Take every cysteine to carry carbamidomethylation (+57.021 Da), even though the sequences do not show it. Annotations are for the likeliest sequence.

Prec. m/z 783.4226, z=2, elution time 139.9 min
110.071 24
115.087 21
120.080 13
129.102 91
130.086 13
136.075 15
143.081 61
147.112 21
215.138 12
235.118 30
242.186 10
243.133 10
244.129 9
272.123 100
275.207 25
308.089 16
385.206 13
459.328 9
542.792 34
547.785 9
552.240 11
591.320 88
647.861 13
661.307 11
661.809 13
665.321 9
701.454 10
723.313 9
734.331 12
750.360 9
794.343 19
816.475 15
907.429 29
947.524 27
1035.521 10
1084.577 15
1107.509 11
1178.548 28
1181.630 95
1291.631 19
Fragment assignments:
y1 +K 147.112
y2 +K 275.207
y4 +AL 459.328
y6 +IE 701.454
y7 +D 816.475
y8 +M 947.524
y9 +H 1084.577
y9 2+ 542.792
y10 +P 1181.630
y10 2+ 591.320
y11 2+ +L 647.861
b2 +AA 143.081
b3 +E 272.123
b4 +L 385.206
b7 +PHM 750.360
b10 +DIE 1107.509
b11 +A 1178.548
b12 +L 1291.631
y1-H2O 129.102
y1-NH3 130.086
a2 115.087
a3 244.129
int. EL-CO 215.138
int. PH 235.118
int. LK 242.186
int. EL 243.133
int. PHMDIE 723.313
imm(H) 110.071
Best match: AAELPHMDIEALKK [confident]
Chemical formula: C69H116N18O21S
Cleavages seen: 11 of 13
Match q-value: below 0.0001
Protein match: Large ribosomal subunit protein uL1 (rpl10a, Q6PC69)
Measured neutral mass: 1564.831 Da
Residues whose order the peaks leave open: I9-E10

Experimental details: The sample analysed here came from Danio rerio. Experimental condition: material: whole brain homogenate. The proteins underwent trypsin digestion. Instrument = Q Exactive.